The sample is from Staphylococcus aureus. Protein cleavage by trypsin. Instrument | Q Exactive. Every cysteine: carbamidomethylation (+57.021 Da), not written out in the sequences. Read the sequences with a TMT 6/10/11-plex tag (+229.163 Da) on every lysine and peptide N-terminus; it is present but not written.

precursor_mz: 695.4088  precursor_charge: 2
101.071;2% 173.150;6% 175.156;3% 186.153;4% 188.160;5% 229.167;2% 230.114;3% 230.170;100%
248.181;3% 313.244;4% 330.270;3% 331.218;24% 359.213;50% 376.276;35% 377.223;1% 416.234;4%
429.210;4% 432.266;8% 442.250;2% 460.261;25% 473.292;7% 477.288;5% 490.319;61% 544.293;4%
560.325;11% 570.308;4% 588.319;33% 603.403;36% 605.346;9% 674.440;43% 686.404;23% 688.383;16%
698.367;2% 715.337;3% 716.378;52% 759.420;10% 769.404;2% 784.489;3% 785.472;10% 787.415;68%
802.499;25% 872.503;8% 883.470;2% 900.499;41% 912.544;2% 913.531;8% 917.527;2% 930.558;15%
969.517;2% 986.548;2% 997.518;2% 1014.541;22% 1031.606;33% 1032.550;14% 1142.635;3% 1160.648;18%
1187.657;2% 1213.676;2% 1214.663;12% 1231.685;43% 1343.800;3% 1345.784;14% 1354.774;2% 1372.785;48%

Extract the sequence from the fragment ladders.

Precursor m/z = 695.4088, charge = 2+, neutral mass = 1388.803 Da.

y series, read from the C-terminus, starting from water plus a proton (19.018):
y1 376.276: +357.258 = K(+229.16)
y2 490.319: +114.043 = N
y3 603.403: +113.084 = L/I
y4 674.440: +71.037 = A
y5 802.499: +128.059 = Q
y6 930.558: +128.059 = Q
y7 1031.606: +101.048 = T
From the end of the y ladder to the whole peptide (MH+): 358.20 = E with the terminal +229.16

b series | from N-terminus | start H+ (1.007):
b1 359.213: +358.206 = E with the terminal +229.16
b2 460.261: +101.048 = T
b3 588.319: +128.058 = Q
b4 716.378: +128.059 = Q
b5 787.415: +71.037 = A
b6 900.499: +113.084 = L/I
b7 1014.541: +114.042 = N
From the last b ion to the whole peptide (MH+, less water): 357.26 = K(+229.16)

This spectrum was matched to ETQQAINK, which has a computed mass of 1388.803 Da. The masses do not tell L from I, so that choice is not read from the ladders.

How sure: secure
Interpreted peaks: 376.276: y1, 490.319: y2, 603.403: y3, 674.440: y4, 802.499: y5, 930.558: y6, 1031.606: y7, 359.213: b1, 460.261: b2, 588.319: b3, 716.378: b4, 787.415: b5, 900.499: b6, 1014.541: b7, 473.292: y2-NH3, 785.472: y5-NH3, 913.531: y6-NH3, 442.250: b2-H2O, 570.308: b3-H2O, 698.367: b4-H2O, 769.404: b5-H2O, 883.470: b6-NH3, 997.518: b7-NH3, 331.218: a1, 432.266: a2, 560.325: a3, 688.383: a4, 759.420: a5, 872.503: a6, 986.548: a7, 686.404: parent-H2O++, 230.114: internal-TQ, 429.210: internal-TQQA, 101.071: Imm-Q, 230.170: intact tag